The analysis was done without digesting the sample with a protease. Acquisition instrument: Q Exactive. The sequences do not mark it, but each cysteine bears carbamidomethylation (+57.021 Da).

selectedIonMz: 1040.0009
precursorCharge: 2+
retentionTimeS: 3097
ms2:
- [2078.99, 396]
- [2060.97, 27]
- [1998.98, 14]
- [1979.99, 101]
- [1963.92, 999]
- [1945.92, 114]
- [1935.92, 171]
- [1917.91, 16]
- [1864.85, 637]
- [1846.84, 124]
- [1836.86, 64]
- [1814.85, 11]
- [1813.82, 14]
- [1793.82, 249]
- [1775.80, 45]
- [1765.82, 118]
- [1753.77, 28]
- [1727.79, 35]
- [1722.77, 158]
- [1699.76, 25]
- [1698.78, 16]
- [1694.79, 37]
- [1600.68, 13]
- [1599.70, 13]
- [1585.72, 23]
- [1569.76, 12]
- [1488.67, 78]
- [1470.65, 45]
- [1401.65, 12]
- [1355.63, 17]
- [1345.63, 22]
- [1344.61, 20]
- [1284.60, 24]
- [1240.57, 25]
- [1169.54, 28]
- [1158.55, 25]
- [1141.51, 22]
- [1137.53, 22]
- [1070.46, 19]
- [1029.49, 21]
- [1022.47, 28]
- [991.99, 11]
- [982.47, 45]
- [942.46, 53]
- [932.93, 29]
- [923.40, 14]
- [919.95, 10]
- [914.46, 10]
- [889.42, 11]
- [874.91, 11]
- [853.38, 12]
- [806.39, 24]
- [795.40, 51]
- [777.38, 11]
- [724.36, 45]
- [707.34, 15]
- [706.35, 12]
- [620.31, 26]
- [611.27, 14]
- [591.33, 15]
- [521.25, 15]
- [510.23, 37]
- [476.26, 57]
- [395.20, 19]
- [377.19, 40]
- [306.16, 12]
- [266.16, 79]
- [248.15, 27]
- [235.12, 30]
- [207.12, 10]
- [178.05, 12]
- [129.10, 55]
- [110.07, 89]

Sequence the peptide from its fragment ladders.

Taking the precursor at m/z 1040.0009 with its charge of 2+, we get a neutral mass of 2077.987 Da.

The y ladder begins at 19.018 (water plus a proton) and is read from the C-terminus:
y? 591.33: +572.31 = a gap (residues unknown)
y? 1137.53: +546.20 = a gap (residues unknown)
y? 1284.60: +147.07 = F
y? 1355.63: +71.03 = A
y? 1569.76: +214.13 = a gap that could be L/I + T
y? 1813.82: +244.06 = a gap that could be D + E
Between the last y ion and the whole peptide (MH+): 265.17 = a gap (residues unknown)

b-ion series, N-terminus onward, starting at 1.007 (a proton):
b2 266.16: +265.15 = a gap that could be H + K
b3 395.20: +129.04 = E
b4 510.23: +115.03 = D
b5 611.27: +101.04 = T
b6 724.36: +113.09 = L/I
b7 795.40: +71.04 = A
b8 942.46: +147.06 = F
b9 1029.49: +87.03 = S
b10 1158.55: +129.06 = E
b11 1344.61: +186.06 = W
b13 1488.67: +144.06 = a gap that could be G + S
b14 1585.72: +97.05 = P
b15 1722.77: +137.05 = H
b16 1793.82: +71.05 = A
b17 1864.85: +71.03 = A
b18 1963.92: +99.07 = V
Step from the last b ion to MH+ less water: 97.06 = P

Result: [265.15]EDTLAFSEW[144.06]PHAAVP, incomplete where a mass is shown. I and L are not distinguished.

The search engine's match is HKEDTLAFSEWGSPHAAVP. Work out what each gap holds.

The gap of 265.15 is HK, calculated 265.154.
The gap of 144.06 is GS, calculated 144.053.
The whole peptide comes to 2077.986 Da, against 2077.987 measured.

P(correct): 99%
Fragment assignments: 591.33 -> y6, 1137.53 -> y11, 1284.60 -> y12, 1355.63 -> y13, 1569.76 -> y15, 1813.82 -> y17, 266.16 -> b2, 395.20 -> b3, 510.23 -> b4, 611.27 -> b5, 724.36 -> b6, 795.40 -> b7, 942.46 -> b8, 1029.49 -> b9, 1158.55 -> b10, 1344.61 -> b11, 1401.65 -> b12, 1488.67 -> b13, 1585.72 -> b14, 1722.77 -> b15, 1793.82 -> b16, 1864.85 -> b17, 932.93 -> b17++, 1963.92 -> b18, 982.47 -> b18++, 248.15 -> b2-H2O, 377.19 -> b3-H2O, 706.35 -> b6-H2O, 707.34 -> b6-NH3, 777.38 -> b7-H2O, 1141.51 -> b10-NH3, 1470.65 -> b13-H2O, 853.38 -> b15-NH3++, 1775.80 -> b16-H2O, 1846.84 -> b17-H2O, 1945.92 -> b18-H2O, 1694.79 -> a15, 1765.82 -> a16, 1836.86 -> a17, 1935.92 -> a18, 2078.99 -> prec, 207.12 -> int PH-CO, 235.12 -> int PH, 306.16 -> int PHA, 476.26 -> int PHAAV, 110.07 -> immonium H